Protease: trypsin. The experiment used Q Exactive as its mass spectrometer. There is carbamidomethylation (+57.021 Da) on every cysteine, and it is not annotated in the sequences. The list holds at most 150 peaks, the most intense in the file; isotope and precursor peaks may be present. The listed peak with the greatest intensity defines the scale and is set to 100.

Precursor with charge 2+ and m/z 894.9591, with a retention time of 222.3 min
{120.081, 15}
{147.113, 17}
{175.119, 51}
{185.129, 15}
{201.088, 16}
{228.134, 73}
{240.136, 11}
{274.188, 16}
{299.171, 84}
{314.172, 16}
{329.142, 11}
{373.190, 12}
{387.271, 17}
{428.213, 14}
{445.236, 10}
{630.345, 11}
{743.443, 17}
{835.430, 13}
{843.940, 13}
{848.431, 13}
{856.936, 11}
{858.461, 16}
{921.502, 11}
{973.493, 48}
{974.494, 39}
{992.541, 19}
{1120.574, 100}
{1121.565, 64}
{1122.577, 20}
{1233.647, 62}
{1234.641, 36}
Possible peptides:
#1 (+43.01)-ALAEQLFDDENLLVR (80%)
Observed mass: 1787.904 Da
Fragment matches: 120.081 immonium F, 175.119 y1, 185.129 internal LA, 201.088 internal AE, 228.134 b2, 274.188 y2, 299.171 b3, 314.172 internal LAE, 387.271 y3, 428.213 b4, 743.443 y6, 858.461 y7, 973.493 y8, 974.494 y8 isotope, 1233.647 y10, 1234.641 y10 isotope